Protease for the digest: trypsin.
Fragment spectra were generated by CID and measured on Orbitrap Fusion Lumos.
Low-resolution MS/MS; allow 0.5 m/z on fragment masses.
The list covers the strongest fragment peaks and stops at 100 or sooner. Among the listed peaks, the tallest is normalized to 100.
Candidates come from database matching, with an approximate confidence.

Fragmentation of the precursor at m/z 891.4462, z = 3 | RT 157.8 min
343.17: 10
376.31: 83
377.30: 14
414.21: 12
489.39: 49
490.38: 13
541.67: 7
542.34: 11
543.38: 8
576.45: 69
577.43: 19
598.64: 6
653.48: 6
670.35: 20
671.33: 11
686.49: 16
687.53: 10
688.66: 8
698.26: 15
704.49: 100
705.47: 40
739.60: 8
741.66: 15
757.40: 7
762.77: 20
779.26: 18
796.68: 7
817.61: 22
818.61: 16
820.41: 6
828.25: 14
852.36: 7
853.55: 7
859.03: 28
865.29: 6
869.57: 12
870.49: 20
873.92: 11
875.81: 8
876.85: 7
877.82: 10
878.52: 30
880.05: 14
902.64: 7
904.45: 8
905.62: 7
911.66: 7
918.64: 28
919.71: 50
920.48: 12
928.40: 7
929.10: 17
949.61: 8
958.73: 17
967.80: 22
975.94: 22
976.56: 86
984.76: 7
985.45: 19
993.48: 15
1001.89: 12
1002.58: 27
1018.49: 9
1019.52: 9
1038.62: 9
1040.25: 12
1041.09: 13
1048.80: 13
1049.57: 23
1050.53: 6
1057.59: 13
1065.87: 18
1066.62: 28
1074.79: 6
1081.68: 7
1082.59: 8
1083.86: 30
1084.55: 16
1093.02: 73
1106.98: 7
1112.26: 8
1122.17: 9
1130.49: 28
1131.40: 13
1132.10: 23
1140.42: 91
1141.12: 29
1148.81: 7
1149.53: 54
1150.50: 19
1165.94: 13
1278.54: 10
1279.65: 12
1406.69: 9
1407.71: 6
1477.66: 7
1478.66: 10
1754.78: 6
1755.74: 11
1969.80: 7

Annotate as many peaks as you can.
704.49: y4; 1140.42: b20-H2O²⁺; 376.31: y1; 576.45: y3; 1149.53: b10; 919.71: b16-H2O²⁺; 489.39: y2; 705.47: y4 isotope; 918.64: y6; 1130.49: y17²⁺; 975.94: b17-H2O²⁺; 817.61: y5; 670.35: b6; 762.77: y11²⁺; 1150.50: b10 isotope; 577.43: y3 isotope; 958.73: y14²⁺; 686.49: y4-H2O; 698.26: y10²⁺; 377.30: y1 isotope; 828.25: y12²⁺; 1165.94: y18²⁺; 490.38: y2 isotope; 414.21: b4; 542.34: b5; 671.33: b6 isotope; 1278.54: b11; 877.82: b15²⁺; 343.17: b3; 1406.69: b12; 1018.49: b9; 739.60: b13²⁺; 904.45: b8; 949.61: y14-H2O²⁺; 928.40: b16²⁺; 796.68: b14²⁺; 1081.68: y7; 757.40: b7; 1477.66: b13; 1407.71: b12 isotope; 1754.78: b15; 598.64: y8²⁺

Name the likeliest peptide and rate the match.
DNLAQQSFNMEQANYTIQSLK(tmt) [99%]

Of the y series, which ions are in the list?
y1, y2, y3, y4, y5, y6, y7, y8, y10, y11, y12, y14, y17 and y18.

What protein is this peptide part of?
Charged multivesicular body protein 5 (CHMP5, Q9NZZ3), residues 80 to 100.

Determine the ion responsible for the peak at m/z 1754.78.
It is b15 at m/z 1754.78: the first 15 residues (DNLAQQSFNMEQANY), charge 1+.